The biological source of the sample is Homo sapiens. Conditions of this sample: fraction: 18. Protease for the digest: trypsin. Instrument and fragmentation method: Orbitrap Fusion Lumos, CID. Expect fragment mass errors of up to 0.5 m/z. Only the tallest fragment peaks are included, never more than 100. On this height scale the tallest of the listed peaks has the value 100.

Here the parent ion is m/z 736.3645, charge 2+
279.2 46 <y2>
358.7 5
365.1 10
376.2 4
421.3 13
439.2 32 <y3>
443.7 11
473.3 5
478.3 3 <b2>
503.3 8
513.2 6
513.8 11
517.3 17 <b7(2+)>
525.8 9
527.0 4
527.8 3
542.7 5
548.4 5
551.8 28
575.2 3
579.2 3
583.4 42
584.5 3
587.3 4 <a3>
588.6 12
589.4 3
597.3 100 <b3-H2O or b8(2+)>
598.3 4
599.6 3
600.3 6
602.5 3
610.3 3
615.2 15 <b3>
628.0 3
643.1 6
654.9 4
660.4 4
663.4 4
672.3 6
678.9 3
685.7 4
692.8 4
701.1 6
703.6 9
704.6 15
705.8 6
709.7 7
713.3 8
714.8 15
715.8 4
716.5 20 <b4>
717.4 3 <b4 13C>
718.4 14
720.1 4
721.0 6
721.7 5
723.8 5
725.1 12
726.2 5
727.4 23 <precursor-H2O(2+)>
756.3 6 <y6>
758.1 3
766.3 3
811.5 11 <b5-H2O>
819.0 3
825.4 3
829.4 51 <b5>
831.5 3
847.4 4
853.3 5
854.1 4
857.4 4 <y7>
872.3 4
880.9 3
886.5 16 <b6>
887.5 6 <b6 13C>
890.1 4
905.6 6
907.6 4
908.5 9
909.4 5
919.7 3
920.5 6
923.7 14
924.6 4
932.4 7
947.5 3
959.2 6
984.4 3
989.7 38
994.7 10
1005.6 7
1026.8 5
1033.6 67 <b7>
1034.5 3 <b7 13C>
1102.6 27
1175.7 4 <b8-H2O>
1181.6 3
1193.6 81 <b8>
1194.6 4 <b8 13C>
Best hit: [+229.1629]-TFHTIGFC[+57.0215]PY (confidence 0.99)
Precursor mass error: -1.6 ppm | Intensity explained: 48% | Backbone bonds with an ion: 7 of 9 | Observed mass: 1470.714 Da | Peptide ends: one end was not made by the enzyme